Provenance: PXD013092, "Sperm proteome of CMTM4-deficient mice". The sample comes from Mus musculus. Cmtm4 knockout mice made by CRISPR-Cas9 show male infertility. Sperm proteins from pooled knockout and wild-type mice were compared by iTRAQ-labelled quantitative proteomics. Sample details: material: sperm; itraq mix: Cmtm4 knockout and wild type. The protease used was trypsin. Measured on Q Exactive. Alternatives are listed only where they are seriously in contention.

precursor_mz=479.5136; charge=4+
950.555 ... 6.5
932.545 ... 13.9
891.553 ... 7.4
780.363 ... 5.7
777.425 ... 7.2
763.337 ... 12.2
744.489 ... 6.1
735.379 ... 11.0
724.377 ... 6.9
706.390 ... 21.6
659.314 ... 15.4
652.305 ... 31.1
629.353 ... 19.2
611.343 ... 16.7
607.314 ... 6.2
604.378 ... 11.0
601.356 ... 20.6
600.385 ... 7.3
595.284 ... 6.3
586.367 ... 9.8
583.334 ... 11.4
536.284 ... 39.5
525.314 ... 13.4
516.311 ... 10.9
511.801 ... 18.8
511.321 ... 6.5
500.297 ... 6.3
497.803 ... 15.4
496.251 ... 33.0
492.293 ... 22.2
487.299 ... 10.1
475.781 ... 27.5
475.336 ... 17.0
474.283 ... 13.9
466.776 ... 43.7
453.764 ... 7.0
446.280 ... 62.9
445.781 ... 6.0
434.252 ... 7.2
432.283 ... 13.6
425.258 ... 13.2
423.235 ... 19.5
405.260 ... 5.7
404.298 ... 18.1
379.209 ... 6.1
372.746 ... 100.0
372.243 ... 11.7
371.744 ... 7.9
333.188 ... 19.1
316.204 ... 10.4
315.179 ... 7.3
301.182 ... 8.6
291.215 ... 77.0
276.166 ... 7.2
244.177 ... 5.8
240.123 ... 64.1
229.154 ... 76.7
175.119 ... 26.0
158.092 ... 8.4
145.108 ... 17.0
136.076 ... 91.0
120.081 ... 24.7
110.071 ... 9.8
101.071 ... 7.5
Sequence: [iTRAQ4plex]-VIK[iTRAQ4plex]DFMIQGGDFTR, probability 99%
Modified residues: an iTRAQ 4-plex tag on the N-terminus and an iTRAQ 4-plex tag on K3
Error: -1.2 ppm
Cleavages seen: 10 of 13
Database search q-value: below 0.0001
Organism: Mus musculus
Explained peaks: imm(Q) at 101.071, imm(F) at 120.081, cleaved tag at 145.108, y1-NH3+ at 158.092, y1+ at 175.119, b1+ at 244.177, y2+ at 276.166, b4++ at 372.746, y3+ at 423.235, b5++ at 446.280, b6++ at 511.801, y5+ at 595.284, y6+ at 652.305, b4+ at 744.489, y7-NH3+ at 763.337, y7+ at 780.363, b5+ at 891.553